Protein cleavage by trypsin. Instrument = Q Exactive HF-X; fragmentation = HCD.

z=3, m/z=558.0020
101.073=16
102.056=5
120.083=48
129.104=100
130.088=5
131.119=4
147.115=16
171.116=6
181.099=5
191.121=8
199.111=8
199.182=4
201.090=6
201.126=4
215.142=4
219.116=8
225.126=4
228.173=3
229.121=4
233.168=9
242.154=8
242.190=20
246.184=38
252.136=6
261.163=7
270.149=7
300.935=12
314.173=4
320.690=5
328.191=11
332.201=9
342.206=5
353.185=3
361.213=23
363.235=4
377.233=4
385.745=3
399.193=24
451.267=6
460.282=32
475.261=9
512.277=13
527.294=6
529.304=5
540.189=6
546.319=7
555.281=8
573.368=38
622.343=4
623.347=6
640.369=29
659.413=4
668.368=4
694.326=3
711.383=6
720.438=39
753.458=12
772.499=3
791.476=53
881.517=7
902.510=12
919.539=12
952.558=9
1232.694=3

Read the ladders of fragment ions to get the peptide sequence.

In neutral form, the 3+ precursor at m/z 558.0020 has a mass of 1670.984 Da.

Take water plus a proton (19.018) as the start and read the y series from the C-terminus:
y1 147.115: +128.097 = K
y2 246.184: +99.069 = V
y3 361.213: +115.029 = D
y4 460.282: +99.069 = V
y5 573.368: +113.086 = L/I
y6 720.438: +147.070 = F
y7 791.476: +71.038 = A
y8 919.539: +128.063 = Q
y(n) 1232.694: +313.155 = residues not identified by this step
End of the y ladder to MH+: 439.30 = residues not identified by this step

The b series is read from the N-terminus and starts from a proton (1.007):
b2 242.190: +241.183 = a gap that could be K + L/I
b(n) 640.369: +398.179 = residues not identified by this step
b(n) 753.458: +113.089 = L/I
b(n) 881.517: +128.059 = Q
b(n) 952.558: +71.041 = A

The complement of y 1232.694 lies 198.11 from b 242.190: a gap that could be P + T
The complement of y 1232.694 lies 200.06 from b 640.369: a gap that could be A + E

Reading, N- to C-terminus: [241.183][198.11][200.06]LQAFLVDVK (unresolved stretches are given as masses). Each L may be isoleucine.

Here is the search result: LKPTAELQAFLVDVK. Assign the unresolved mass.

241.183: LK, 241.179 by calculation
198.11: PT, 198.100 by calculation
200.06: AE, 200.080 by calculation
Peptide mass: 1670.961 Da (calculated).

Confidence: almost certain
Peak annotations:
101.073  imm Q
102.056  imm E
120.083  imm F
129.104  y1-H2O
130.088  y1-NH3
147.115  y1
171.116  internal PT-CO
181.099  internal PT-H2O
191.121  internal AF-CO
199.111  internal PT
201.090  internal AE
219.116  internal AF
228.173  y2-H2O
233.168  internal FL-CO
242.154  internal LQ
242.190  b2
246.184  y2
252.136  internal PTA-H2O
261.163  internal FL
270.149  internal PTA
314.173  internal AEL
320.690  b6++
328.191  internal LVD
332.201  internal AFL
361.213  y3
377.233  b7++
399.193  internal PTAE
451.267  y8-H2O++
460.282  y4
475.261  internal FLVD
512.277  internal PTAEL
573.368  y5
623.347  b6-NH3
640.369  b6
720.438  y6
753.458  b7
791.476  y7
881.517  b8
902.510  y8-NH3
919.539  y8
952.558  b9
1232.694  y11